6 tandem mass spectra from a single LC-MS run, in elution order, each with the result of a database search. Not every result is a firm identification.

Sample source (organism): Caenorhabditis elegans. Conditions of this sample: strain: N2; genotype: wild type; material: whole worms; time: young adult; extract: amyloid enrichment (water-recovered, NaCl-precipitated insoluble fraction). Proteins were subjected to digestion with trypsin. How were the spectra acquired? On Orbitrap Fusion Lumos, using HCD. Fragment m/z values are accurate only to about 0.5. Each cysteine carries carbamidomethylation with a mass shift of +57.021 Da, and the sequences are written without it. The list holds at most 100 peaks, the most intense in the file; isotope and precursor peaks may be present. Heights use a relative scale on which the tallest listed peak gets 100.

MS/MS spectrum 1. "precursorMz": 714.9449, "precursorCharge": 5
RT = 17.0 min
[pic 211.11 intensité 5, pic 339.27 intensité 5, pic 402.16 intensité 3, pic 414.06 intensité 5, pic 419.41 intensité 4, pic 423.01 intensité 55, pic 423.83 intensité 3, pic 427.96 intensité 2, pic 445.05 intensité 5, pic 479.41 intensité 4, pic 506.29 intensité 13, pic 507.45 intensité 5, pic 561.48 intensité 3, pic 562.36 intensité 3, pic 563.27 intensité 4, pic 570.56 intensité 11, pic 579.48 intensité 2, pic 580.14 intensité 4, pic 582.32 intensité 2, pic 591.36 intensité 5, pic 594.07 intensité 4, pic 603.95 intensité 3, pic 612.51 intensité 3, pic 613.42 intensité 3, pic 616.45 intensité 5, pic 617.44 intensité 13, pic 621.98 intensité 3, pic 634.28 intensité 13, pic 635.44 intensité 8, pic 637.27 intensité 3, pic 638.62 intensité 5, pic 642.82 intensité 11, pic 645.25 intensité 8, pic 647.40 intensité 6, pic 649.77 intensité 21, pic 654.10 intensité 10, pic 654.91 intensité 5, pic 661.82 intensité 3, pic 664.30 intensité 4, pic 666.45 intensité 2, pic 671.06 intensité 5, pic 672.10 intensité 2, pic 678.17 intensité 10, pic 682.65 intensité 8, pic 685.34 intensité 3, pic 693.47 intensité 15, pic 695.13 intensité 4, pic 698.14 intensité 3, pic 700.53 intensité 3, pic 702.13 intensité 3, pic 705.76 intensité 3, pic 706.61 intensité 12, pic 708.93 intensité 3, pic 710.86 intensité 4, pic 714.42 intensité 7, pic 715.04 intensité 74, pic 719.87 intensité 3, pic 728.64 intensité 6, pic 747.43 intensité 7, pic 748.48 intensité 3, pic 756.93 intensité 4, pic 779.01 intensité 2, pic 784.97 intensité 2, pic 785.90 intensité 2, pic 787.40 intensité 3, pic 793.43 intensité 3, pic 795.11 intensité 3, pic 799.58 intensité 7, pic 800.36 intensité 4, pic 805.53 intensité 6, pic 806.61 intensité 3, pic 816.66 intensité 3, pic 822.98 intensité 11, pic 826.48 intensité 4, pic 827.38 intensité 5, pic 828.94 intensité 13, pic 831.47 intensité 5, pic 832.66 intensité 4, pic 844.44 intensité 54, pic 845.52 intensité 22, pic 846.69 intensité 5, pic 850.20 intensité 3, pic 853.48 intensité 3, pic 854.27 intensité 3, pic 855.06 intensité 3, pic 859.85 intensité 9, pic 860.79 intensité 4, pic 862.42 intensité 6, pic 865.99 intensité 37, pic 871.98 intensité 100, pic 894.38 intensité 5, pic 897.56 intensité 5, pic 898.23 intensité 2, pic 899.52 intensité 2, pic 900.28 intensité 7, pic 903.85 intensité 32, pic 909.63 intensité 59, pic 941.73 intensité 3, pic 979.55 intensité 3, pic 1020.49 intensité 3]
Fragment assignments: y8²⁺ at 423.01, y5 at 506.29, y5+i at 507.45, b5 at 591.36, y6 at 634.28, y7 at 747.43, y7+i at 748.48, y8 at 844.44, y8+i at 845.52, b9 at 1020.49
Possible sequences: {"ETTKMVDSKHPEYDHEKPDQSEIPLQSGTNK picked at isotope +2": "99%"}
Molecular formula: C151H238N42O56S
Matched intensity: 20%

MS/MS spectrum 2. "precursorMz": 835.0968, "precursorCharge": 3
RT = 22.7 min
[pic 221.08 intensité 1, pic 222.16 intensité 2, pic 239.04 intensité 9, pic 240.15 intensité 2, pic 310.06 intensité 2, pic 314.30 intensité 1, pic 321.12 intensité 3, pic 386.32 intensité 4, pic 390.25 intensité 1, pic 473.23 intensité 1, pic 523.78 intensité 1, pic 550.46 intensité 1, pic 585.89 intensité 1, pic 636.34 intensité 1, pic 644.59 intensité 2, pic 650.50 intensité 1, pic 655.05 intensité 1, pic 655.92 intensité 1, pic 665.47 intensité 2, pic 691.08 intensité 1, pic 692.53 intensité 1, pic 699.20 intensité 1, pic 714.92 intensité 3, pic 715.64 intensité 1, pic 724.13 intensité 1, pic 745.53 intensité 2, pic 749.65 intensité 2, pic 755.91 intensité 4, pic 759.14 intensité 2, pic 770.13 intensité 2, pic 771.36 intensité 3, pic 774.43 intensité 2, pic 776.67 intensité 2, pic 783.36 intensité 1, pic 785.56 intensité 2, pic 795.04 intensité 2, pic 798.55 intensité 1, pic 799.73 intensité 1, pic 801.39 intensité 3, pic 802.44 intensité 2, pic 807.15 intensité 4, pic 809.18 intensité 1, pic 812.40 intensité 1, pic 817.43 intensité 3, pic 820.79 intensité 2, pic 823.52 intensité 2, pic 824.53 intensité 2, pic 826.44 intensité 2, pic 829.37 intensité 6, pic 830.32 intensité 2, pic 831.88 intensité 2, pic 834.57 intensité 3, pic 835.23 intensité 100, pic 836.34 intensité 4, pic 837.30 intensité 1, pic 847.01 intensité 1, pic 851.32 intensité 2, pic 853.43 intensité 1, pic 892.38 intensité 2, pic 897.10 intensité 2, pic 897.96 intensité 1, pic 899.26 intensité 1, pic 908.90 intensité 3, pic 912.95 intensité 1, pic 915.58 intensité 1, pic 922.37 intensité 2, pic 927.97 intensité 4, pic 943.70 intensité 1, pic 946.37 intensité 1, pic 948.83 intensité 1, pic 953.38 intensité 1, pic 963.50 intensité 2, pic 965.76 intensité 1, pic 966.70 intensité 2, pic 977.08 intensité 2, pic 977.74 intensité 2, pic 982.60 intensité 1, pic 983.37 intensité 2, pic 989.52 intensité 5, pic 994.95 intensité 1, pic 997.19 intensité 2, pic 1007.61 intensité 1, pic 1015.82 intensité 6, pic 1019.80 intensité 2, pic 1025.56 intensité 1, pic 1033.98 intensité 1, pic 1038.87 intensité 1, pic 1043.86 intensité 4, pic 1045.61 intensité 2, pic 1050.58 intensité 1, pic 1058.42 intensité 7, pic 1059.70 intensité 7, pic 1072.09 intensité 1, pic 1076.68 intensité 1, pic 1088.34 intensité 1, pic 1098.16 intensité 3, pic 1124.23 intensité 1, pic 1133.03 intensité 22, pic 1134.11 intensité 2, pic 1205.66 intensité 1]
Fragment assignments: b2 at 239.04, b3 at 386.32, y10²⁺ at 644.59, y6 at 745.53, y13²⁺ at 759.14, y22³⁺ at 801.39, y15²⁺ at 851.32, y7 at 908.90, y17²⁺ at 943.70, y19²⁺ at 1015.82, b11 at 1043.86, y21²⁺ at 1133.03
Possible sequences: {"THFSGSGKLAGGDIEHYLLEKSR picked at isotope +1": "99%"}
Molecular formula: C110H172N32O35
Matched intensity: 19%

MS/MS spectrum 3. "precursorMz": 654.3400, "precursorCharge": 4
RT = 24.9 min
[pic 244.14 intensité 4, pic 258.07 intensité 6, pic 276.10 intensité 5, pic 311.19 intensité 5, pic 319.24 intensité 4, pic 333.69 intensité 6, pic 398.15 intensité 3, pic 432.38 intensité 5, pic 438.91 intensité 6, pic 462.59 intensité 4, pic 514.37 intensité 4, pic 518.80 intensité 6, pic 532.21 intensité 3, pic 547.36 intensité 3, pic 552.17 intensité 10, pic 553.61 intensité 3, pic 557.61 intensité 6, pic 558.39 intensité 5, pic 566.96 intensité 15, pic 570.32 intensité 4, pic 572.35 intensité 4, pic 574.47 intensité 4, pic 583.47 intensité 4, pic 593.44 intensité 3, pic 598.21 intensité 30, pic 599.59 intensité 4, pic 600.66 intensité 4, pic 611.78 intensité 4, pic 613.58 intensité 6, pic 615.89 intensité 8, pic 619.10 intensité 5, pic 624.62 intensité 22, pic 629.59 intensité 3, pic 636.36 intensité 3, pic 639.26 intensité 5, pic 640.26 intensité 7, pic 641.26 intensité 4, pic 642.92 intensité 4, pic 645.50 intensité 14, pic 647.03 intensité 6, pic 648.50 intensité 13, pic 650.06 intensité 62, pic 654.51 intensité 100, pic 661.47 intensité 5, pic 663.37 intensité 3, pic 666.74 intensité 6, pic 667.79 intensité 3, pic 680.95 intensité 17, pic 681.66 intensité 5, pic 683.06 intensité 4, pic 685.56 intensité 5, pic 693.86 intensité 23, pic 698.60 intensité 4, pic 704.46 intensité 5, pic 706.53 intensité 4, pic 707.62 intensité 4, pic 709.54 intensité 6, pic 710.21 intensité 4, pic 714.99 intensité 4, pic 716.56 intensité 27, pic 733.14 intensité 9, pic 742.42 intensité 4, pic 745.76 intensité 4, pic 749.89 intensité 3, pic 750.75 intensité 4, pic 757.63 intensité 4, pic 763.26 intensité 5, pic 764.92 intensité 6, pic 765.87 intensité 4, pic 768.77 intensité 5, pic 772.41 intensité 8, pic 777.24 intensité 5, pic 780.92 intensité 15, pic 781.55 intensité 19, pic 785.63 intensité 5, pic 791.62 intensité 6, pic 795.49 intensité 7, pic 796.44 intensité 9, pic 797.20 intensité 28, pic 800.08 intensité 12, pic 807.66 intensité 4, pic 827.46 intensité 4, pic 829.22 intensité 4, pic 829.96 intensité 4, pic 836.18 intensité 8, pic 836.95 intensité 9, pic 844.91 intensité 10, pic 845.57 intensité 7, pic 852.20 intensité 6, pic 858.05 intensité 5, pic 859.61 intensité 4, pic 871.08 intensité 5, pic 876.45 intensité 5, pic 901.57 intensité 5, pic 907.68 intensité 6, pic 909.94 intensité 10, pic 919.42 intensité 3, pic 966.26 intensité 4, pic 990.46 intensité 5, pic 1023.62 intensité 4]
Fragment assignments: y2-H2O at 258.07, y2 at 276.10, b3-NH3 at 311.19, y8²⁺ at 438.91, y5 at 547.36, y11²⁺ at 566.96, y12²⁺ at 624.62, p-H2O⁴⁺ at 650.06, y6 at 661.47, y13²⁺ at 680.95, y14²⁺ at 716.56, y21³⁺ at 763.26, y15²⁺ at 780.92, b7-H2O at 795.49, b7-NH3 at 796.44, y16²⁺ at 844.91, y8 at 876.45, y17²⁺ at 901.57, y9 at 990.46, y19²⁺ at 1023.62
Possible sequences: {"QAQKIN[+0.9840]ELQEALDAANSKNASLEK": "60%", "Q[+0.9840]AQKINELQEALDAANSKNASLEK": "20%", "QAQ[+0.9840]KINELQEALDAANSKNASLEK": "10%"}

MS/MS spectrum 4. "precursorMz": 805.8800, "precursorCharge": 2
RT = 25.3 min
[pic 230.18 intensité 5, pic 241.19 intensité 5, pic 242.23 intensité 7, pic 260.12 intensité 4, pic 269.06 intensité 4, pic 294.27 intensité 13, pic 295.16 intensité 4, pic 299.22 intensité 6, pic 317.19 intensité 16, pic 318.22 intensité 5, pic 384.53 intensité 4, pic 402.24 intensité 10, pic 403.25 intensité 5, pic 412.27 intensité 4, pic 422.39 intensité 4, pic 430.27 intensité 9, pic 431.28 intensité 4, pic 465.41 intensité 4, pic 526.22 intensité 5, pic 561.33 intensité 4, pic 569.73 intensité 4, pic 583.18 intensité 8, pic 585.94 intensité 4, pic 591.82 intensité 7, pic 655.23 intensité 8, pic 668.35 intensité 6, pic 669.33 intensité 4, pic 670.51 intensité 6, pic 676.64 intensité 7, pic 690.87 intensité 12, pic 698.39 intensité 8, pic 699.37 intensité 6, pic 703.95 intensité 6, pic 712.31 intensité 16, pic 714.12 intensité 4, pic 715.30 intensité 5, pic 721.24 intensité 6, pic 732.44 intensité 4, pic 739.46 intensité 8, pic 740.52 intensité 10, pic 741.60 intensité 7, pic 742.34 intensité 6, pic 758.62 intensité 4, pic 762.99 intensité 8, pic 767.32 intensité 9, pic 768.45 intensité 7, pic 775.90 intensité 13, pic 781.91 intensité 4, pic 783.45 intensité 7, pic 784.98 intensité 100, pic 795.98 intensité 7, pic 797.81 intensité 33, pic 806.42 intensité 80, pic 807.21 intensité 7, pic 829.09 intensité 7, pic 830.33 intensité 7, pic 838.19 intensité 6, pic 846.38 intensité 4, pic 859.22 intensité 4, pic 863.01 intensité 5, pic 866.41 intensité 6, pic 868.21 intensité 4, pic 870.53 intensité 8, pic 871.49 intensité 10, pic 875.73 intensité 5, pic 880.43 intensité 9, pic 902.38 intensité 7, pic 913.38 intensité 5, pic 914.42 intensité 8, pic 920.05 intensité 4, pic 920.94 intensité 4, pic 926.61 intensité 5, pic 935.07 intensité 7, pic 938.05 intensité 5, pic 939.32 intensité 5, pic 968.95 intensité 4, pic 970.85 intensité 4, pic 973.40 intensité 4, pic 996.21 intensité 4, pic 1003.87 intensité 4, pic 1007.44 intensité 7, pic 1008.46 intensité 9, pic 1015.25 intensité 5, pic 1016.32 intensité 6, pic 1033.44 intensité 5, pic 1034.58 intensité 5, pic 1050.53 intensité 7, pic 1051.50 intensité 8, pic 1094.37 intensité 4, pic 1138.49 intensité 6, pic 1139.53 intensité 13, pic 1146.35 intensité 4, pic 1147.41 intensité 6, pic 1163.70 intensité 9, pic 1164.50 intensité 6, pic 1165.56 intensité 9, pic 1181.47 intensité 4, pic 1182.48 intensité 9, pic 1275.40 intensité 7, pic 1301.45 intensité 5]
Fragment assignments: b3-H2O at 242.23, b3 at 260.12, y2 at 294.27, b4-H2O at 299.22, b4 at 317.19, a5 at 402.24, b5-H2O at 412.27, b5 at 430.27, y3 at 465.41, b6 at 561.33, b7 at 698.39, y12²⁺ at 712.31, p-NH3²⁺ at 797.81, y7 at 913.38, y8 at 1050.53, y9-H2O at 1163.70, y9 at 1181.47
Possible sequences: {"STAGIMHMGEMK[+43.0058]FK": "85%"}
Molecular formula: C68H111N19O20S3
Matched intensity: 19%

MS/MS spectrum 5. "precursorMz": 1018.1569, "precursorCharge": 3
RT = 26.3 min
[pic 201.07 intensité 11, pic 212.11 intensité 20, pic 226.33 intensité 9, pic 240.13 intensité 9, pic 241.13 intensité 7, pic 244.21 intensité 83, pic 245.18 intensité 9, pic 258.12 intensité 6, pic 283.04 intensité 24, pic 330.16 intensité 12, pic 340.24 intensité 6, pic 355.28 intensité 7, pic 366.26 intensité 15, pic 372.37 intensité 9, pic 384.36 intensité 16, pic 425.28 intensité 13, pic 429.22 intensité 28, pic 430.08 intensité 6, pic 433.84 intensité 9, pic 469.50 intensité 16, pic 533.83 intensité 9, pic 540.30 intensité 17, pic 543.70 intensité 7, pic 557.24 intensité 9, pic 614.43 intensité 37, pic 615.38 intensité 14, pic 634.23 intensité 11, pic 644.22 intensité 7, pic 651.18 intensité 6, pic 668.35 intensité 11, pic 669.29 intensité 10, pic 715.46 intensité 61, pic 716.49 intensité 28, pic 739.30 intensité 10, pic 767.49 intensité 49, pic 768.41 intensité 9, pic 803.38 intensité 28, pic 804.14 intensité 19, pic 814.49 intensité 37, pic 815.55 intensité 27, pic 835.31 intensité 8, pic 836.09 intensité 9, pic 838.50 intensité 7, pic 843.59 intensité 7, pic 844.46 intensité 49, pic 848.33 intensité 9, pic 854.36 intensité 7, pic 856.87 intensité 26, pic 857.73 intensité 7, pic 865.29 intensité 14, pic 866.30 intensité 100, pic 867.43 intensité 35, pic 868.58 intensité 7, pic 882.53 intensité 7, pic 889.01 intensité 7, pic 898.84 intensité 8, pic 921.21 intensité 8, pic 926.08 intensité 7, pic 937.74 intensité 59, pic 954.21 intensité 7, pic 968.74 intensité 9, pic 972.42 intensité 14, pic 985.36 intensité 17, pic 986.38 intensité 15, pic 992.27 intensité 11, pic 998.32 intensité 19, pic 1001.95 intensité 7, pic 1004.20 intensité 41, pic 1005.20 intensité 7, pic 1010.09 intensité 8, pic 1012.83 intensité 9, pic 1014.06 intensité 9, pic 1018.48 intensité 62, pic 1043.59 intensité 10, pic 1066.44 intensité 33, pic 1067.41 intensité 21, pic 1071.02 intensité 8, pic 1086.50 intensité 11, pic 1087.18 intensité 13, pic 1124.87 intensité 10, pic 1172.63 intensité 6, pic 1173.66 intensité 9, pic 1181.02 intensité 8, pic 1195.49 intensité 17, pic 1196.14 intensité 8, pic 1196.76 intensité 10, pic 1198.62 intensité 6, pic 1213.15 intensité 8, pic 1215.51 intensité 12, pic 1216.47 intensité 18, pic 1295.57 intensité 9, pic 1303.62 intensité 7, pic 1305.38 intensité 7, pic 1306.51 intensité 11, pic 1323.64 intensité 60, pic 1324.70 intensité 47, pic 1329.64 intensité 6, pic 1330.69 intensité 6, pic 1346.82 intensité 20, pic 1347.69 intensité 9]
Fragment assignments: y2 at 244.21, y3-NH3 at 355.28, y3 at 372.37, b4 at 425.28, y4 at 429.22, y4+i at 430.08, b5 at 540.30, y5 at 557.24, y6 at 614.43, y6+i at 615.38, b6 at 668.35, y7 at 715.46, y7+i at 716.49, b7 at 767.49, b7+i at 768.41, b15²⁺ at 803.38, y8 at 814.49, b8 at 866.30, b8+i at 867.43, b9 at 937.74, b10 at 1066.44, b10+i at 1067.41, y10 at 1086.50, b11 at 1195.49, y11-NH3 at 1198.62, y11 at 1215.51, b24-H2O²⁺ at 1303.62, b12 at 1323.64, b12+i at 1324.70, y12-NH3 at 1329.64, y12-NH3+i at 1330.69, y12 at 1346.82, y12+i at 1347.69
Possible sequences: {"PPTEDQVVAEEQPNATMETK[+43.0058]VTGQGQPK": "90%"}
Molecular formula: C127H206N36O49S
Matched intensity: 52%

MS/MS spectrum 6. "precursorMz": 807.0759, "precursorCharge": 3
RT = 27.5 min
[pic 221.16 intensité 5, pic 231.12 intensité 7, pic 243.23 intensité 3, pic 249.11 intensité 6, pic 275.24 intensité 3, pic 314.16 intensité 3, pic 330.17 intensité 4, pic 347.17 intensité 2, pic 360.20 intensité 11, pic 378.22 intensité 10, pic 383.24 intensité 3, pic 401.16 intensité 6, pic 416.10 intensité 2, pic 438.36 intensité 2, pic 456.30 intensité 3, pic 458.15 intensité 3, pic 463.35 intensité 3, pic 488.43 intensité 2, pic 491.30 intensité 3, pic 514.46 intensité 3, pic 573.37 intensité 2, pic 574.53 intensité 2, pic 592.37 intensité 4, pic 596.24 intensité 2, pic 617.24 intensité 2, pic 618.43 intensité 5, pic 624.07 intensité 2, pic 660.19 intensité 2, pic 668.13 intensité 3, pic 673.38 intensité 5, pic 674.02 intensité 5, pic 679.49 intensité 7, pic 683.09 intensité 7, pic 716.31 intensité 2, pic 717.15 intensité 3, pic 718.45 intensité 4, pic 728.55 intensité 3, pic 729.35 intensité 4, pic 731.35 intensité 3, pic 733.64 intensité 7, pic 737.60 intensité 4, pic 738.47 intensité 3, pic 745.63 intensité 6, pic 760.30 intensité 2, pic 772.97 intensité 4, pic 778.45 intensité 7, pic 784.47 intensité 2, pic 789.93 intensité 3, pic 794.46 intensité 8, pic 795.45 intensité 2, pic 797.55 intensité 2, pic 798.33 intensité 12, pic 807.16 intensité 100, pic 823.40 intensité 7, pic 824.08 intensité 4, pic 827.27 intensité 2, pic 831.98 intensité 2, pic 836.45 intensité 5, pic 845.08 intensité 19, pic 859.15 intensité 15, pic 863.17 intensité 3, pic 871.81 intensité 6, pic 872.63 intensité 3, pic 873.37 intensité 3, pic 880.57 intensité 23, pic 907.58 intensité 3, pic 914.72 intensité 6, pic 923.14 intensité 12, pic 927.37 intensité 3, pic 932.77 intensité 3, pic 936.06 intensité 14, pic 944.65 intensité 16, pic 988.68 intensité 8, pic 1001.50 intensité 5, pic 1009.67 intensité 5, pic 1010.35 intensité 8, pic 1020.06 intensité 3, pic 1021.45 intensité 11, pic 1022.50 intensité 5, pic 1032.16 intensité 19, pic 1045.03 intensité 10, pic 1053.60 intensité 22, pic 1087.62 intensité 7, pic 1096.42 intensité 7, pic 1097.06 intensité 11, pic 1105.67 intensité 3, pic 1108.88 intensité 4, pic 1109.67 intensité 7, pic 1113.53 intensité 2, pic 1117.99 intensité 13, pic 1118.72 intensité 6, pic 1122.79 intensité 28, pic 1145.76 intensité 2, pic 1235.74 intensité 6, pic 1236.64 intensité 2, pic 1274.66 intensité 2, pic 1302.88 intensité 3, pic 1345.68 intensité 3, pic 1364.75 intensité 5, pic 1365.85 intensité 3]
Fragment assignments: b3 at 314.16, b4-H2O at 383.24, b4 at 401.16, y4 at 488.43, y5 at 617.24, b6 at 660.19, y11²⁺ at 673.38, b13-H2O²⁺ at 679.49, b7 at 731.35, y13²⁺ at 794.46, y14²⁺ at 845.08, y7 at 873.37, y15²⁺ at 880.57, b9-H2O at 927.37, y16²⁺ at 944.65, y17²⁺ at 1010.35, y18²⁺ at 1053.60, y19²⁺ at 1117.99, b20²⁺ at 1122.79, y9 at 1145.76, y11 at 1345.68
Possible sequences: {"ALESMQATLEAETK[+43.0058]QKEEALR": "65%"}